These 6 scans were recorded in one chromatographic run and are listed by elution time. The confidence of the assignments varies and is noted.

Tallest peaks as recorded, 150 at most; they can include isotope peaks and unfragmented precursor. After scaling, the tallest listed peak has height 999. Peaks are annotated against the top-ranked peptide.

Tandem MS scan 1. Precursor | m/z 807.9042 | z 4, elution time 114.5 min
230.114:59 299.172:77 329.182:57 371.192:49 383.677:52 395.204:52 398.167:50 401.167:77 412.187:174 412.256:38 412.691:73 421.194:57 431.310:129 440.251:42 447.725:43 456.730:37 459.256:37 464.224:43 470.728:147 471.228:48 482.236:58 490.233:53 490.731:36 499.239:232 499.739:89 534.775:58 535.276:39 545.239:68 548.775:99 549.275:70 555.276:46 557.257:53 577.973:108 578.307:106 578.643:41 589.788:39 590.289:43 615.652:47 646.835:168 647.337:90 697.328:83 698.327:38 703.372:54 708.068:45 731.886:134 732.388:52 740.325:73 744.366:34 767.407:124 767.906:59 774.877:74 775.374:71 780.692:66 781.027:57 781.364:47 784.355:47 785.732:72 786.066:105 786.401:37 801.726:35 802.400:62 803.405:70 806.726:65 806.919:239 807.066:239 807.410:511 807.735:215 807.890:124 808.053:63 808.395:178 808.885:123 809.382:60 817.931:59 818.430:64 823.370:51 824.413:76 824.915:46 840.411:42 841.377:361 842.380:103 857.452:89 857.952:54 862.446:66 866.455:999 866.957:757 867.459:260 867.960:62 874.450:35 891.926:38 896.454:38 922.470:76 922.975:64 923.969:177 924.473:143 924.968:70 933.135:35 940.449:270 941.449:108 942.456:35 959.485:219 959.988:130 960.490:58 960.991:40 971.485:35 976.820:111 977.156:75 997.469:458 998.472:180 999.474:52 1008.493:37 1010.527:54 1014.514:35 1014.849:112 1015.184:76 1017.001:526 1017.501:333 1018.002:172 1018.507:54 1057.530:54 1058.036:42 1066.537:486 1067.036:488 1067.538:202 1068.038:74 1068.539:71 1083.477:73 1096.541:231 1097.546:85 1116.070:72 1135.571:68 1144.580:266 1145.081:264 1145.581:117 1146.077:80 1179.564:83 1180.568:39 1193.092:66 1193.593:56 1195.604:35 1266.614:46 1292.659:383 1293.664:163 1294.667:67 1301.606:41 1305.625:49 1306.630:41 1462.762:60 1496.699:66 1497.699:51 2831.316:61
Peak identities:
y3	431.31
y8	1010.53
y11	1292.66
y11 2+	646.84
y12 2+	703.37
y13	1462.76
y13 2+	731.89
y14 2+	767.41
y15 2+	817.93
y16 2+	866.46
y16 3+	577.97
y17 2+	923.97
y18 2+	959.49
y20 2+	1066.54
y21 2+	1116.07
y22 2+	1144.58
b4	395.20
b5	482.24
b7	697.33
b8	784.36
b9	841.38
b9 2+	421.19
b10	940.45
b10 2+	470.73
b11	997.47
b11 2+	499.24
b12	1096.54
b12 2+	548.78
b13	1195.60
b16	1496.70
b22 2+	1017.00
y16-H2O 2+	857.45
y20-H2O 2+	1057.53
y22-H2O 2+	1135.57
b5-H2O	464.22
b8-H2O 2+	383.68
b9-H2O	823.37
b9-H2O 2+	412.19
b11-H2O 2+	490.23
b13-NH3 2+	589.79
b22-NH3 2+	1008.49
a12	1068.54
prec-NH3 4+	803.41
int. QT	230.11
int. GVVD	371.19
int. VDAD	401.17
int. PTAGL	440.25
b9-H2O 2+ isotope	412.69
b10 2+ isotope	471.23
b11-H2O 2+ isotope	490.73
b11 2+ isotope	499.74
b12 2+ isotope	549.28
y16 3+ isotope	578.31
y16 3+ 2nd isotope	578.64
b13-NH3 2+ isotope	590.29
y11 2+ isotope	647.34
b7 isotope	698.33
y13 2+ isotope	732.39
y14 2+ isotope	767.91
y15 2+ isotope	818.43
b9 isotope	842.38
y16-H2O 2+ isotope	857.95
y16 2+ isotope	866.96
y16 2+ 2nd isotope	867.46
y16 2+ 3rd isotope	867.96
y17 2+ isotope	924.47
y17 2+ 2nd isotope	924.97
b10 isotope	941.45
b10 2nd isotope	942.46
y18 2+ isotope	959.99
y18 2+ 2nd isotope	960.49
y18 2+ 3rd isotope	960.99
b11 isotope	998.47
b11 2nd isotope	999.47
b22 2+ isotope	1017.50
b22 2+ 2nd isotope	1018.00
b22 2+ 3rd isotope	1018.51
y20-H2O 2+ isotope	1058.04
y20 2+ isotope	1067.04
y20 2+ 2nd isotope	1067.54
y20 2+ 3rd isotope	1068.04
b12 isotope	1097.55
y22 2+ isotope	1145.08
y22 2+ 2nd isotope	1145.58
y22 2+ 3rd isotope	1146.08
y11 isotope	1293.66
y11 2nd isotope	1294.67
b16 isotope	1497.70
Rank 1: HASVSSQSGVGVVDADPTAGLPGQTSFEDKRK picked at isotope +1, probability 99%
Calculated mass: 3226.5854 Da | Species: Drosophila melanogaster | Measured neutral mass: 3227.588 Da (M+1 peak) | Stretches of unproven order: H1-V4, S6-Q7, G23-Q24, T25-D29, K30-K32

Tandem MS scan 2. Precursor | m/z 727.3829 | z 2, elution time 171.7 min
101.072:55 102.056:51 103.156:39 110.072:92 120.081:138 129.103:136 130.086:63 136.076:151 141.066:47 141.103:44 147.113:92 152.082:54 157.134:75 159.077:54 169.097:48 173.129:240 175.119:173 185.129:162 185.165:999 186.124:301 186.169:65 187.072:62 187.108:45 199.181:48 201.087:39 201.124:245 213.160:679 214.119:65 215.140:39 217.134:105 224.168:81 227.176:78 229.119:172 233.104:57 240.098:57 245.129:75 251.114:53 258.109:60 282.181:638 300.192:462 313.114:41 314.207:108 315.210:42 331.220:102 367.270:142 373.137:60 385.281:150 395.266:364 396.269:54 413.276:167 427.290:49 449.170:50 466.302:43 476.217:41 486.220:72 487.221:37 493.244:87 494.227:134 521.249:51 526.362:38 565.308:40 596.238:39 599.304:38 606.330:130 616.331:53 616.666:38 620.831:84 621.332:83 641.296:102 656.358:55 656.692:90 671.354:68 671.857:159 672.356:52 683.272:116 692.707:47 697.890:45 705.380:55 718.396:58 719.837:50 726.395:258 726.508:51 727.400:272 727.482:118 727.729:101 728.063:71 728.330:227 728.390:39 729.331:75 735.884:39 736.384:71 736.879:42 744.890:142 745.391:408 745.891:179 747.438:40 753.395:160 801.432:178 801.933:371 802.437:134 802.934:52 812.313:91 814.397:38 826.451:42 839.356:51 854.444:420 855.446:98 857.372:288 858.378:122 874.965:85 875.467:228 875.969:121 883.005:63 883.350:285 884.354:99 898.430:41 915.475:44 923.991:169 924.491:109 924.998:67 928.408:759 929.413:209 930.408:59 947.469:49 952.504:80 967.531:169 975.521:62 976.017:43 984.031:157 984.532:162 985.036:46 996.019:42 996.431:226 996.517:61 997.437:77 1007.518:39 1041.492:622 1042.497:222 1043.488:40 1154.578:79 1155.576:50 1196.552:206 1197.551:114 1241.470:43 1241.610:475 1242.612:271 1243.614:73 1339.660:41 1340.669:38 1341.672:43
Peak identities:
y1	147.11
y5	493.24
y6	606.33
y7	753.40
y8	854.44
y9	967.53
y12	1339.66
b2	229.12
b4	486.22
b5	599.30
y1-H2O	129.10
y1-NH3	130.09
y5-NH3	476.22
a2	201.12
immonium Q	101.07
immonium E	102.06
immonium F	120.08
b4 isotope	487.22
y8 isotope	855.45
y12 isotope	1340.67
y12 2nd isotope	1341.67
Rank 1: LDEQLTFLGSMAK picked at isotope +1, probability 90%
Calculated mass: 1451.7330 Da | Measured neutral mass: 1452.751 Da (M+1 peak) | Stretches of unproven order: E3-Q4, G9-A12

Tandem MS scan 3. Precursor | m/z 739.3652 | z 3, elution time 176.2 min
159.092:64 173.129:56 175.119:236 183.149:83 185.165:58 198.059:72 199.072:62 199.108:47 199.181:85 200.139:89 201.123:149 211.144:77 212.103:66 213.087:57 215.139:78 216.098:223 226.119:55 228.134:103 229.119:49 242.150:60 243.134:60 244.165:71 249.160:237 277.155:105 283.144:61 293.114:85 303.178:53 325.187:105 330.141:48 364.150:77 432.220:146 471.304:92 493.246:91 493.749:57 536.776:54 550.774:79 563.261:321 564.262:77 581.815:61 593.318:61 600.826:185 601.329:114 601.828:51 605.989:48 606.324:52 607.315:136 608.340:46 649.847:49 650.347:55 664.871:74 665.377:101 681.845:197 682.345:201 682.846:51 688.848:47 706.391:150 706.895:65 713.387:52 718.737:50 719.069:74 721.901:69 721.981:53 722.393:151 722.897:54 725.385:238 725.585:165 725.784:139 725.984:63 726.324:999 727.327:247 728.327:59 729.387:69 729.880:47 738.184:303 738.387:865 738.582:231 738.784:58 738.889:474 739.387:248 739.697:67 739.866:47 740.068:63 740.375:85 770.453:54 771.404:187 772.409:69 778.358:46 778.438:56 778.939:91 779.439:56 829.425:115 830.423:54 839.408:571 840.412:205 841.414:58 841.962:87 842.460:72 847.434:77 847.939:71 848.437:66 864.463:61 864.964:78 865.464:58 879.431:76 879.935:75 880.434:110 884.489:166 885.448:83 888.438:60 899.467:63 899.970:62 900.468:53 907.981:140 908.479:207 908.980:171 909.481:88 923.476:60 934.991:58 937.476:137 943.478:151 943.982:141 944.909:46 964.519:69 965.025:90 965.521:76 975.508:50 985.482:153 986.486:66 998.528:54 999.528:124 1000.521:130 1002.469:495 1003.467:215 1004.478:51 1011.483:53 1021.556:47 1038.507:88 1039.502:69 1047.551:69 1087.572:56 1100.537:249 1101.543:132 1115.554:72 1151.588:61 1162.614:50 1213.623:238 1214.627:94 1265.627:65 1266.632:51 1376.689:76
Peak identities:
y3	432.22
y4	563.26
y5	726.32
y6	839.41
y7	1002.47
y8	1115.55
y15 2+	943.48
b2	216.10
b3	330.14
b9	937.48
b10	1100.54
b10 2+	550.77
b11	1213.62
b11 2+	607.32
b12	1376.69
b12 2+	688.85
b2-NH3	199.07
a9	909.48
int. PPKDLG	608.34
y4 isotope	564.26
y5 isotope	727.33
y5 2nd isotope	728.33
y6 isotope	840.41
y6 2nd isotope	841.41
y15 2+ isotope	943.98
y7 isotope	1003.47
y7 2nd isotope	1004.48
b10 isotope	1101.54
b11 isotope	1214.63
Rank 1: SQNPPKDLGYLYLYMREQ picked at isotope +1, probability 99%
Calculated mass: 2214.0779 Da | Species: Drosophila melanogaster | Measured neutral mass: 2215.074 Da (M+1 peak) | Stretches of unproven order: S1-Q2, P4-G9, R16-Q18

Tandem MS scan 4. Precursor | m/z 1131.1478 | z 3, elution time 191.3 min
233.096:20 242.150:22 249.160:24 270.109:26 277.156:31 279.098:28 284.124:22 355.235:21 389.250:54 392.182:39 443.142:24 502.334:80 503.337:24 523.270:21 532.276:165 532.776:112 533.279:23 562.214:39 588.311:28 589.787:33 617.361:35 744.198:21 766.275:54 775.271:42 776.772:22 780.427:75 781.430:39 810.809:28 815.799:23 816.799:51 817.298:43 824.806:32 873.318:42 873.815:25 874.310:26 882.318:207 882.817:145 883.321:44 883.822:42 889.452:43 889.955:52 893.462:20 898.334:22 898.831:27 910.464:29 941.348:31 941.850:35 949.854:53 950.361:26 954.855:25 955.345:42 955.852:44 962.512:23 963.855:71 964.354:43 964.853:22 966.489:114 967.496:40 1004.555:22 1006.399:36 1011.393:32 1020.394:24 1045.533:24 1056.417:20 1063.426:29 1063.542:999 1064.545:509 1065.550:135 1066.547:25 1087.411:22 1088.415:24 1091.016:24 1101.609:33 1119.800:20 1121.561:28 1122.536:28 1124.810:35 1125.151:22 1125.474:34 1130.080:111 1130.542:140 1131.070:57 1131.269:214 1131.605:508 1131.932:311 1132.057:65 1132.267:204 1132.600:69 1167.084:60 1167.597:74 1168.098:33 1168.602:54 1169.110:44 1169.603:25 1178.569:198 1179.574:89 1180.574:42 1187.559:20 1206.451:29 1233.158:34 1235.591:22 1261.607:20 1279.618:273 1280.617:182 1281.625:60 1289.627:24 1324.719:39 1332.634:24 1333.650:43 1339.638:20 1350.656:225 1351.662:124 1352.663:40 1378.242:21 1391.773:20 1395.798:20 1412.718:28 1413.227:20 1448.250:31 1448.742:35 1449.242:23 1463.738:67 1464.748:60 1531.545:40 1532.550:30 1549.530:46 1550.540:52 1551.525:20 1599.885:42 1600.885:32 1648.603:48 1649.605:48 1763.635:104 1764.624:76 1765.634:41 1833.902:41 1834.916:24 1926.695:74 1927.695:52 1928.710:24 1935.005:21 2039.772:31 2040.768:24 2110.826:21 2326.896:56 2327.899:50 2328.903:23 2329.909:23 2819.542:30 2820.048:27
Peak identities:
y3	389.25
y4	502.33
y5	617.36
y6	780.43
y8	966.49
y9	1063.54
y9 2+	532.28
y10	1178.57
y10 2+	589.79
y11	1279.62
y12	1350.66
y13	1463.74
b2	233.10
b10	1206.45
b12	1549.53
b12 2+	775.27
b13	1648.60
b13 2+	824.81
b14	1763.64
b14 2+	882.32
b15	1926.70
b15 2+	963.86
b16	2039.77
b16 2+	1020.39
b17	2110.83
b19	2326.90
y9-H2O	1045.53
y9-H2O 2+	523.27
y11-H2O	1261.61
y12-H2O	1332.63
b3-H2O	443.14
b13-H2O 2+	815.80
b14-H2O 2+	873.32
b15-H2O 2+	954.86
b15-NH3 2+	955.35
b16-H2O 2+	1011.39
prec-NH3 3+	1124.81
int. YL-CO	249.16
int. DPG	270.11
int. YL	277.16
int. DY	279.10
int. PGE	284.12
int. DYL	392.18
int. PGEYD	562.21
y4 isotope	503.34
y9 2+ isotope	532.78
y9 2+ 2nd isotope	533.28
y6 isotope	781.43
b14-H2O 2+ isotope	873.82
b14-H2O 2+ 2nd isotope	874.31
b14 2+ isotope	882.82
b14 2+ 2nd isotope	883.32
b14 2+ 3rd isotope	883.82
b15-NH3 2+ isotope	955.85
b15 2+ isotope	964.35
b15 2+ 2nd isotope	964.85
y8 isotope	967.50
y9 isotope	1064.55
y9 2nd isotope	1065.55
y9 3rd isotope	1066.55
prec-NH3 3+ isotope	1125.15
y10 isotope	1179.57
y10 2nd isotope	1180.57
y11 isotope	1280.62
y11 2nd isotope	1281.63
y12 isotope	1351.66
y12 2nd isotope	1352.66
y13 isotope	1464.75
b12 isotope	1550.54
b13 isotope	1649.61
b14 isotope	1764.62
b14 2nd isotope	1765.63
b15 isotope	1927.70
b15 2nd isotope	1928.71
b16 isotope	2040.77
b19 isotope	2327.90
b19 2nd isotope	2328.90
b19 3rd isotope	2329.91
Rank 1: MTC(nem)TDNRDGSC(nem)DVDYLATDPGEYDITIR picked at isotope +2, probability 99%
Calculated mass: 3388.4170 Da | Species: Drosophila melanogaster | Measured neutral mass: 3390.422 Da (M+2 peak) | Stretches of unproven order: M1-T2, C3-S10, C11-D12, G21-E22, T26-R28

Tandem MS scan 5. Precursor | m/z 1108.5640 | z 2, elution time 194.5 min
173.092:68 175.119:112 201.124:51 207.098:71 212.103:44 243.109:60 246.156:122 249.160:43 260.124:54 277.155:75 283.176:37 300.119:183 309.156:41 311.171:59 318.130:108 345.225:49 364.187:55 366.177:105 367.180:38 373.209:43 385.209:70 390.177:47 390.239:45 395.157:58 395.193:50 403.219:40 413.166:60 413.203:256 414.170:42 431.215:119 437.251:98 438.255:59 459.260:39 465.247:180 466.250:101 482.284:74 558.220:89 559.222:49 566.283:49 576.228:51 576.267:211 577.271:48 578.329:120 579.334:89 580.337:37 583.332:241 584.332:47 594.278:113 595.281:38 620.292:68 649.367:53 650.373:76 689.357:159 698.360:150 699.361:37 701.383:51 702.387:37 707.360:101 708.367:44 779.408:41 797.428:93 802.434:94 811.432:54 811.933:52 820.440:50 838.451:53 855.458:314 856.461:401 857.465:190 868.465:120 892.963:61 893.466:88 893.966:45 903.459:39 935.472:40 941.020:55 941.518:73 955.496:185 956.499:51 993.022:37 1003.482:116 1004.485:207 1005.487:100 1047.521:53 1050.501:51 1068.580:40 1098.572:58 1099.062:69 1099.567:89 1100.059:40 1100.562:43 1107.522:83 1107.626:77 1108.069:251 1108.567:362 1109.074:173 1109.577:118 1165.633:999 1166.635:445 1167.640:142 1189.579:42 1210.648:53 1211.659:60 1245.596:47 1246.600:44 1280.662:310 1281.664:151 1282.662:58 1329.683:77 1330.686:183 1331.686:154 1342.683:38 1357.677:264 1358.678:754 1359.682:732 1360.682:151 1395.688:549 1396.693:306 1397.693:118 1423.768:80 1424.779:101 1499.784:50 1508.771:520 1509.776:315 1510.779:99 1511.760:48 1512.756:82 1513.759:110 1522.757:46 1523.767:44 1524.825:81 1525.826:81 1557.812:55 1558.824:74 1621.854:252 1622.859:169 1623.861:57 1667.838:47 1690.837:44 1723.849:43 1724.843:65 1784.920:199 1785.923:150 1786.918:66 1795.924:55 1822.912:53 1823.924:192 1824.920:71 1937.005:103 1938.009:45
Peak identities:
y1	175.12
y2	246.16
y3	345.23
y4	482.28
y5	583.33
y6	698.36
y7	797.43
y8	868.47
y9	955.50
y10	1068.58
y11	1165.63
y12	1280.66
y13	1395.69
y14	1508.77
y15	1621.85
y15 2+	811.43
y16	1784.92
y16 2+	892.96
y18 2+	993.02
b3	318.13
b4	431.22
b5	594.28
b6	707.36
b7	820.44
b8	935.47
b9	1050.50
b3-H2O	300.12
b4-H2O	413.20
b5-H2O	576.27
b6-H2O	689.36
b7-H2O	802.43
a4	403.22
a5	566.28
prec 2+	1108.07
int. SI	201.12
int. IY-CO	249.16
int. IY	277.16
int. SIY	364.19
int. IYL	390.24
b5-H2O isotope	577.27
y5 isotope	584.33
b5 isotope	595.28
y6 isotope	699.36
b6 isotope	708.37
y15 2+ isotope	811.93
y16 2+ isotope	893.47
y16 2+ 2nd isotope	893.97
y9 isotope	956.50
prec 2+ isotope	1108.57
prec 2+ 2nd isotope	1109.07
prec 2+ 3rd isotope	1109.58
y11 isotope	1166.64
y11 2nd isotope	1167.64
y12 isotope	1281.66
y12 2nd isotope	1282.66
y13 isotope	1396.69
y13 2nd isotope	1397.69
y14 isotope	1509.78
y14 2nd isotope	1510.78
y15 isotope	1622.86
y15 2nd isotope	1623.86
y16 isotope	1785.92
y16 2nd isotope	1786.92
Rank 1: ETSIYLLDDPLSAVDTHVAR picked at isotope +1, probability 99%
Calculated mass: 2214.1168 Da | Measured neutral mass: 2215.113 Da (M+1 peak) | Stretches of unproven order: E1-T2

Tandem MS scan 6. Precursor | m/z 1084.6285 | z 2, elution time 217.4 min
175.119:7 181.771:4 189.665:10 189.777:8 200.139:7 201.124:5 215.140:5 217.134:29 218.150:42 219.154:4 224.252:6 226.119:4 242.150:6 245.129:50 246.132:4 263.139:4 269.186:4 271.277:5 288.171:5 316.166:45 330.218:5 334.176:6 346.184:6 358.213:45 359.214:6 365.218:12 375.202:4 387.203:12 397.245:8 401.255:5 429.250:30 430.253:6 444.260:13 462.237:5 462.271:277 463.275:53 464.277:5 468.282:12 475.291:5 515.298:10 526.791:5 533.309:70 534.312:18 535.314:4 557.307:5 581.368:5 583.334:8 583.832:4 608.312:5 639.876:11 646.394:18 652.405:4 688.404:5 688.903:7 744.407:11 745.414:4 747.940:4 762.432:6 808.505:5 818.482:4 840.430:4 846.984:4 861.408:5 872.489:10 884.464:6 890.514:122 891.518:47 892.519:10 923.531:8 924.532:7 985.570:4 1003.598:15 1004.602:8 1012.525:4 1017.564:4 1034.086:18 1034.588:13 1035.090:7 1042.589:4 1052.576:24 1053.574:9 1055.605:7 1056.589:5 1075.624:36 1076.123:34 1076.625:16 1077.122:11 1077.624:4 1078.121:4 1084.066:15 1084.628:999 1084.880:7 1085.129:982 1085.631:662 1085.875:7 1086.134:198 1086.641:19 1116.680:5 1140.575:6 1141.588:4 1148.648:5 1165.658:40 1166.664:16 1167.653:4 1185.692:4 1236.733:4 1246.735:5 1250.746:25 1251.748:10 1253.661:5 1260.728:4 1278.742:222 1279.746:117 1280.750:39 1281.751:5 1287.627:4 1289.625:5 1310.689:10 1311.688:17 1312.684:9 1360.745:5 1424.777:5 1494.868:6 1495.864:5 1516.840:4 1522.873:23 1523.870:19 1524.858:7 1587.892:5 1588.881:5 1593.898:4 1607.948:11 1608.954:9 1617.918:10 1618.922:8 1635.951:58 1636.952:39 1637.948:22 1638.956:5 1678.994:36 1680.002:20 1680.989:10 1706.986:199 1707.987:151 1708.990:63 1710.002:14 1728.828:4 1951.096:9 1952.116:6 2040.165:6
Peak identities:
y2	218.15
y3	365.22
y4	462.27
y5	533.31
y6	646.39
y8	890.51
y9	1003.60
y10	1116.68
y12	1360.75
y13	1516.84
y14	1587.89
b2	269.19
b3	397.25
b4	468.28
b5	581.37
b6	652.41
b7	808.51
b8	923.53
b9	1052.58
b9 2+	526.79
b10	1165.66
b10 2+	583.33
b11	1278.74
b11 2+	639.88
b12 2+	688.40
b13	1522.87
b14	1635.95
b14 2+	818.48
b15	1706.99
b17	1951.10
y2-H2O	200.14
y2-NH3	201.12
y4-H2O	444.26
b11-H2O	1260.73
a11	1250.75
a13	1494.87
a14	1607.95
a15	1678.99
prec-H2O 2+	1075.62
prec 2+	1084.63
int. PF-CO	217.13
int. LQ	242.15
int. PF	245.13
int. APF	316.17
int. IPF	358.21
int. APFA	387.20
int. PFLA	429.25
y2 isotope	219.15
int. PF isotope	246.13
int. IPF isotope	359.21
int. PFLA isotope	430.25
y4 isotope	463.28
y4 2nd isotope	464.28
y5 isotope	534.31
y5 2nd isotope	535.31
b10 2+ isotope	583.83
b12 2+ isotope	688.90
y8 isotope	891.52
y8 2nd isotope	892.52
b8 isotope	924.53
y9 isotope	1004.60
b9 isotope	1053.57
prec-H2O 2+ isotope	1076.12
prec-H2O 2+ 2nd isotope	1076.63
prec-H2O 2+ 3rd isotope	1077.12
prec 2+ isotope	1085.13
prec 2+ 2nd isotope	1085.63
prec 2+ 3rd isotope	1086.13
b10 isotope	1166.66
a11 isotope	1251.75
b11 isotope	1279.75
b11 2nd isotope	1280.75
b11 3rd isotope	1281.75
a13 isotope	1495.86
b13 isotope	1523.87
a14 isotope	1608.95
b14 isotope	1636.95
b14 2nd isotope	1637.95
b14 3rd isotope	1638.96
a15 isotope	1680.00
b15 isotope	1707.99
b15 2nd isotope	1708.99
b15 3rd isotope	1710.00
b17 isotope	1952.12
Rank 1: (ac)-LLQAIARDEIIPFLAPFAK, probability 75%
Measured neutral mass: 2167.242 Da

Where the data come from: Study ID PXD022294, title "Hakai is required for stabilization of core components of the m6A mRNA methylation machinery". The sample derives from Drosophila melanogaster. The sample: strain: S2R+; material: cells; genotype: control knockdown (lacZ dsRNA). Digest: trypsin. These are HCD spectra acquired on Q Exactive Plus.